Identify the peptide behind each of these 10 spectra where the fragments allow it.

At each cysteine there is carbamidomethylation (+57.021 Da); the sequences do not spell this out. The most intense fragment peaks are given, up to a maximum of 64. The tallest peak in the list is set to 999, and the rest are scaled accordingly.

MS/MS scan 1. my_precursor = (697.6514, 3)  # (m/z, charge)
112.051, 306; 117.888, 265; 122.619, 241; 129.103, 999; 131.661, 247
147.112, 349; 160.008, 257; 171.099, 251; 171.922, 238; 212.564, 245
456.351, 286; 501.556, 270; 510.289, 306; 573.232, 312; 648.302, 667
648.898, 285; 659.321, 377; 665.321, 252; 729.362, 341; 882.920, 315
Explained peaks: no assignments
Ranking: no peptide assigned
Precursor neutral mass: 2089.932 Da

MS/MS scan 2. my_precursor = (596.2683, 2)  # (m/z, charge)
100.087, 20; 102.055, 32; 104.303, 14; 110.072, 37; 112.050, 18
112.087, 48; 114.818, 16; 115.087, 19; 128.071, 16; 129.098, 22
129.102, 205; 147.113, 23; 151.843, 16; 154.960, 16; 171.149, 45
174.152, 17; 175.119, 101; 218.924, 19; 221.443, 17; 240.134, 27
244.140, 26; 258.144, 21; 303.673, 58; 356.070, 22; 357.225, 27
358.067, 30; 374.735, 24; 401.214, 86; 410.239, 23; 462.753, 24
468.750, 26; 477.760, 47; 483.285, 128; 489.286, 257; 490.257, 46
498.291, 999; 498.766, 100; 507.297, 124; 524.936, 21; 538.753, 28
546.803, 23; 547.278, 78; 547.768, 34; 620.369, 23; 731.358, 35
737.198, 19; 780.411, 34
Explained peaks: no assignments
Ranking: unassigned
Precursor neutral mass: 1190.522 Da

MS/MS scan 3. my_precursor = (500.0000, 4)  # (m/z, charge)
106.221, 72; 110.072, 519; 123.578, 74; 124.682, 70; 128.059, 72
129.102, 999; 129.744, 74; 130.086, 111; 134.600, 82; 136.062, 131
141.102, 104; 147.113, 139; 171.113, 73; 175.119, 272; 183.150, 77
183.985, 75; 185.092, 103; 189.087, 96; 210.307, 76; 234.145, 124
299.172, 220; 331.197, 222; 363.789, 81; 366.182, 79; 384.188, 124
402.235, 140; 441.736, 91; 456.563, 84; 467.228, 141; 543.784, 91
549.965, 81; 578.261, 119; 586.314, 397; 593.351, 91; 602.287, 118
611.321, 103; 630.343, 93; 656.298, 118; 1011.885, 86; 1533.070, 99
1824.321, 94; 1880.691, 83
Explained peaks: no assignments
Ranking: unassigned
Precursor neutral mass: 1995.971 Da

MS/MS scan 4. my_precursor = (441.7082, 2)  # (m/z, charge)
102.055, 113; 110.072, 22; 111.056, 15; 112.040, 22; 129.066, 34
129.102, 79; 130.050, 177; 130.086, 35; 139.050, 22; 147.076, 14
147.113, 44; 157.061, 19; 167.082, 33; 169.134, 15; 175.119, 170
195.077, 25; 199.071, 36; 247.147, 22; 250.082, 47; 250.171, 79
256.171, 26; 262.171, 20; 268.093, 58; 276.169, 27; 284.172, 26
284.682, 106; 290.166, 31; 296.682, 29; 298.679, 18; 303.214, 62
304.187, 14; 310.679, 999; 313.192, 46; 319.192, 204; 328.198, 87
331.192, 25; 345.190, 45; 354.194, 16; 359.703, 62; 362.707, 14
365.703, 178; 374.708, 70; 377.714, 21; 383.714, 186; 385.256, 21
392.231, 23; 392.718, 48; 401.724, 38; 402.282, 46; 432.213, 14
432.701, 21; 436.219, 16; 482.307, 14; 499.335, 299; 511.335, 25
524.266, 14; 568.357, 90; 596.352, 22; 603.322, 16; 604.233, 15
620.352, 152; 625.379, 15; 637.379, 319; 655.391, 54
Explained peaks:
  175.119 y1 +R
  303.214 y2 +K
  402.282 y3 +V
  499.335 y4 +P
  250.171 y4²⁺
  130.050 b1 +[Acetyl]-S
  385.256 y3-NH3
  482.307 y4-NH3
  568.357 y5-H3PO4
  284.682 y5-H3PO4²⁺
  655.391 y6-H3PO4
  328.198 y6-H3PO4²⁺
  199.071 b2-H2O
  102.055 a1
  392.718 p-H3PO4²⁺
  432.701 p-H2O²⁺
Ranking:
* [Acetyl]-SSS[Phospho]PVKR, probability 98%
Modified residues: acetylation on the N-terminus and phosphorylation on S3 | Share of listed intensity explained: 31% | Precursor neutral mass: 881.402 Da | Residues the ladder does not order: S2-S3

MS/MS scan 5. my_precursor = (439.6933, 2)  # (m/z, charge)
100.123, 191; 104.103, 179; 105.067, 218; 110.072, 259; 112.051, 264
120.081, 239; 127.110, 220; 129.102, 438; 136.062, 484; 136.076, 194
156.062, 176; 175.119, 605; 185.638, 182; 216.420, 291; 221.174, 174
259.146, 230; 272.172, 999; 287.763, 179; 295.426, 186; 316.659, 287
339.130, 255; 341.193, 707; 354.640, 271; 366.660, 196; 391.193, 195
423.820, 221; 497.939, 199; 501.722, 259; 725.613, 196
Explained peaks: no assignments
Ranking: no peptide assigned
Precursor neutral mass: 877.372 Da

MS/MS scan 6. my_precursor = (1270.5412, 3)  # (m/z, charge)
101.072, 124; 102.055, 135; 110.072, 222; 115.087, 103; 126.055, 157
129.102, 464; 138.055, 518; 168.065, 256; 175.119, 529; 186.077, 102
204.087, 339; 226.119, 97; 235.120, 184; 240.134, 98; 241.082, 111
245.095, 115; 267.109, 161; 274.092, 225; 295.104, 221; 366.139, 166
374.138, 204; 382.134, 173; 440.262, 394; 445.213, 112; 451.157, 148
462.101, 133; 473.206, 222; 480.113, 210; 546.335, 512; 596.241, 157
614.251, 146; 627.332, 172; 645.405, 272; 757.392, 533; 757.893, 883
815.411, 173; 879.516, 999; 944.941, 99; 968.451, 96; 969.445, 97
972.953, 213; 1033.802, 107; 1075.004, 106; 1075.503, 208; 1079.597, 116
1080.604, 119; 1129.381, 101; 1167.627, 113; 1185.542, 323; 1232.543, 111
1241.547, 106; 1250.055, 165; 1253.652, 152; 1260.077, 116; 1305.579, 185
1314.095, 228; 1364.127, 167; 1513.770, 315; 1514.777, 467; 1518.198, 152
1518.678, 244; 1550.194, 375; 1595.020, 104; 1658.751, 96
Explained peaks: no assignments
Ranking: no confident match
Precursor neutral mass: 3808.602 Da

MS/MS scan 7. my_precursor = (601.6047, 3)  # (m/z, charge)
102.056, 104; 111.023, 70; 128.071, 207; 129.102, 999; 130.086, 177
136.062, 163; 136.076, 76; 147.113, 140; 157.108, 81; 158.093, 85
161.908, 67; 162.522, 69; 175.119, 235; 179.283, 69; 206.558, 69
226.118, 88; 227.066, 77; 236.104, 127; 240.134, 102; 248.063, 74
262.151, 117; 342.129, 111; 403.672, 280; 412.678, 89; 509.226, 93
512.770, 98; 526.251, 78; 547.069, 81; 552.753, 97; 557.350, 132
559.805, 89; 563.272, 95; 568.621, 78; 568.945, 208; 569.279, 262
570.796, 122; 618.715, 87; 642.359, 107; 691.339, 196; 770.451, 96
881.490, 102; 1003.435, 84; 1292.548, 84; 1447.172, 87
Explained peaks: no assignments
Ranking: unknown
Precursor neutral mass: 1801.792 Da

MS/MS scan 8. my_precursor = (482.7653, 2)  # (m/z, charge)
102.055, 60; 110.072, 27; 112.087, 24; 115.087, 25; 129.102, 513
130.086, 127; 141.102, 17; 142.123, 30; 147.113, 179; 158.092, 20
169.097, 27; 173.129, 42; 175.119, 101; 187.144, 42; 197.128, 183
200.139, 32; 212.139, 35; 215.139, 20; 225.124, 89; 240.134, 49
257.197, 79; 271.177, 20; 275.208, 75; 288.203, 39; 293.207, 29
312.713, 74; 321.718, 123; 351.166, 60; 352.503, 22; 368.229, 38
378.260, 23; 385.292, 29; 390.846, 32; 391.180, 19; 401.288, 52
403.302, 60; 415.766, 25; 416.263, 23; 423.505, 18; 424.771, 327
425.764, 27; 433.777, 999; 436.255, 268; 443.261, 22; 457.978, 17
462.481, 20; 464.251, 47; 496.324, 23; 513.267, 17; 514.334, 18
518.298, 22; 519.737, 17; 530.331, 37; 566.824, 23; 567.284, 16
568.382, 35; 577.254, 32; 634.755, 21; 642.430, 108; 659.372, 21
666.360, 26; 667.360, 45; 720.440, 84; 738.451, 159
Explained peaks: no assignments
Ranking: not identified
Precursor neutral mass: 963.516 Da

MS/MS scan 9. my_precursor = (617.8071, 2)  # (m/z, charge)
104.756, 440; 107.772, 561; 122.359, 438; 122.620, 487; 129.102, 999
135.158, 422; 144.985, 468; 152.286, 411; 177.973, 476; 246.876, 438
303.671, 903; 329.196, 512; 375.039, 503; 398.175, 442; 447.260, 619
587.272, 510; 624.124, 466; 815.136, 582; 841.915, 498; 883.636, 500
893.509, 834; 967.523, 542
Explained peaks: no assignments
Ranking: no peptide assigned
Precursor neutral mass: 1233.600 Da

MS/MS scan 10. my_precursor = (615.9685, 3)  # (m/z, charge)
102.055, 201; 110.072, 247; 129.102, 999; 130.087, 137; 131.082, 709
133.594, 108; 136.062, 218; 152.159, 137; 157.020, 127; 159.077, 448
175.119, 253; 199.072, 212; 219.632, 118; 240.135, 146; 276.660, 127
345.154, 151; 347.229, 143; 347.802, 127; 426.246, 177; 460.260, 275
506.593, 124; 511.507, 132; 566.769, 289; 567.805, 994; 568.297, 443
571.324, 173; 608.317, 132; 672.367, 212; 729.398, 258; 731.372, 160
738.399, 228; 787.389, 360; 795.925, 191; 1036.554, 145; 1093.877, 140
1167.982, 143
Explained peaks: no assignments
Ranking: none found
Precursor neutral mass: 1844.884 Da

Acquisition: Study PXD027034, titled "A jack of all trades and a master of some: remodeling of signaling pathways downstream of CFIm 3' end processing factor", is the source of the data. Taxonomy: Homo sapiens. Mass spectrometer: Q Exactive HF.